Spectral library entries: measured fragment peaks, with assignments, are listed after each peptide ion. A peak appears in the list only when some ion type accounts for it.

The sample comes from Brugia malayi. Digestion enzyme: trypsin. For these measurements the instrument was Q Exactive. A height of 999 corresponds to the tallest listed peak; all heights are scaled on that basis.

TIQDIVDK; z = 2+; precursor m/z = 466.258
101.071 = 212 <imm Q>
129.102 = 160 <y1-18>
130.086 = 82 <y1-17>
147.113 = 167 <y1>
187.144 = 999 <a2>
215.139 = 154 <b2>
262.140 = 163 <y2>
357.176 = 90 <internal IQD>
361.208 = 84 <y3>
474.291 = 41 <y4>
589.320 = 73 <y5>
699.366 = 53 <y6-18>
700.352 = 107 <y6-17>
717.374 = 286 <y6>
Est. probability: 0.99

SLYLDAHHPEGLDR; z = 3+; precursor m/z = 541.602
102.055 = 70 <imm E>
110.071 = 583 <imm H>
136.075 = 775 <imm Y>
158.092 = 32 <y1-17>
173.128 = 999 <a2>
175.118 = 215 <y1>
181.107 = 34 <internal AH-28>
183.112 = 25 <b2-18>
201.122 = 254 <b2>
209.102 = 53 <internal AH>
227.101 = 37 <internal PE>
235.118 = 38 <internal HP>
247.129 = 26 <internal HH-28>
249.158 = 123 <internal LY-28>
273.118 = 31 <y2-17>
275.123 = 49 <internal HH>
277.153 = 36 <internal LY>
284.123 = 43 <internal PEG>
324.129 = 101 <internal DAH>
343.675 = 73 <y6^2>
364.185 = 60 <b3>
392.179 = 60 <internal YLD>
412.206 = 60 <y7^2>
437.211 = 40 <internal LDAH>
460.248 = 91 <y4>
474.894 = 135 <y12^3>
480.733 = 63 <y8^2>
516.252 = 72 <y9^2>
573.765 = 213 <y10^2>
589.290 = 55 <y5>
630.306 = 291 <y11^2>
669.314 = 27 <y6-17>
686.343 = 486 <y6>
711.837 = 551 <y12^2>
823.401 = 168 <y7>
1146.518 = 30 <y10>
Est. probability: 0.99

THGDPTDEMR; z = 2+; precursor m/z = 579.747
102.055 = 248 <imm E>
104.053 = 78 <imm M>
110.071 = 831 <imm H>
112.087 = 79 <imm R-17>
158.092 = 163 <y1-17>
167.093 = 508 <internal HG-28>
171.113 = 84 <internal PT-28>
175.119 = 473 <y1>
181.097 = 76 <internal PT-18>
195.088 = 489 <internal HG>
199.107 = 97 <internal PT>
211.118 = 104 <a2>
217.081 = 93 <internal TD>
221.103 = 103 <b2-18>
239.113 = 634 <b2>
245.076 = 77 <internal DE>
289.132 = 108 <y2-17>
306.159 = 313 <y2>
310.114 = 90 <internal HGD>
314.134 = 100 <internal DPT>
411.161 = 91 <b4>
435.202 = 185 <y3>
443.177 = 77 <internal PTDE>
529.223 = 205 <y9^2>
748.327 = 999 <y6>
863.351 = 105 <y7>
920.377 = 589 <y8>
Est. probability: 0.99

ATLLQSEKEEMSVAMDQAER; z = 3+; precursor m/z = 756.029
101.071 = 95 <imm Q>
102.055 = 115 <imm E>
104.053 = 245 <imm M>
145.097 = 103 <a2>
155.081 = 133 <b2-18>
158.092 = 64 <y1-17>
159.112 = 98 <internal SV-28>
173.092 = 138 <b2>
175.089 = 73 <internal AM-28>
175.118 = 306 <y1>
187.107 = 67 <internal SV>
187.143 = 71 <internal TL-28>
203.084 = 61 <internal AM>
215.138 = 51 <internal TL>
240.133 = 93 <internal EK-18>
242.149 = 68 <internal LQ>
244.092 = 89 <internal DQ>
258.144 = 60 <internal EK>
268.164 = 450 <b3-18>
286.175 = 128 <b3>
287.134 = 40 <y2-17>
304.160 = 59 <y2>
371.264 = 43 <a4>
375.197 = 93 <y3>
399.259 = 85 <b4>
485.245 = 51 <y4-18>
486.229 = 55 <y4-17>
503.255 = 371 <y4>
527.317 = 47 <b5>
565.289 = 93 <b10^2>
618.282 = 352 <y5>
630.808 = 52 <b11^2>
665.318 = 211 <b12-18^2>
674.324 = 90 <b12^2>
714.852 = 72 <b13-18^2>
749.321 = 533 <y6>
803.327 = 47 <y7-17>
820.358 = 999 <y7>
870.379 = 100 <y15^2>
919.427 = 182 <y8>
925.403 = 61 <y16-18^2>
934.409 = 103 <y16^2>
990.950 = 111 <y17^2>
1000.529 = 65 <b9>
1006.459 = 288 <y9>
1047.493 = 65 <y18^2>
1129.571 = 172 <b10>
1137.499 = 108 <y10>
1260.610 = 58 <b11>
1266.542 = 59 <y11>
1329.630 = 98 <b12-18>
1347.643 = 64 <b12>
1395.584 = 61 <y12>
Est. probability: 0.99

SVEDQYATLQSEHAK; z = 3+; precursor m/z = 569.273
101.071 = 141 <imm Q>
102.055 = 59 <imm E>
110.071 = 201 <imm H>
129.102 = 31 <y1-18>
130.086 = 23 <y1-17>
136.075 = 191 <imm Y>
147.112 = 38 <y1>
155.081 = 20 <internal AT-18>
159.113 = 999 <a2>
173.092 = 19 <internal AT>
181.108 = 31 <internal HA-28>
187.107 = 188 <b2>
198.087 = 22 <internal QS-18>
207.112 = 20 <internal YA-28>
209.103 = 75 <internal HA>
216.097 = 17 <internal QS>
218.149 = 54 <y2>
227.066 = 99 <internal ED-18>
235.107 = 19 <internal YA>
242.149 = 20 <internal LQ>
244.092 = 119 <internal DQ>
245.077 = 22 <internal ED>
249.097 = 22 <internal EH-18>
267.108 = 29 <internal EH>
316.149 = 19 <b3>
336.130 = 21 <internal SEH-18>
354.140 = 39 <internal SEH>
355.124 = 96 <internal EDQ-18>
355.208 = 85 <y3>
373.134 = 71 <internal EDQ>
484.250 = 24 <y4>
536.199 = 25 <internal EDQY>
571.282 = 88 <y5>
629.807 = 23 <y11-17^2>
638.320 = 23 <y11^2>
681.328 = 23 <y6-18>
682.313 = 40 <y6-17>
695.832 = 30 <y12^2>
696.331 = 34 <y12^2 13C>
699.340 = 85 <y6>
751.346 = 53 <y13-18^2>
760.352 = 144 <y13^2>
812.424 = 70 <y7>
913.472 = 100 <y8>
984.509 = 80 <y9>
1147.571 = 40 <y10>
Est. probability: 0.99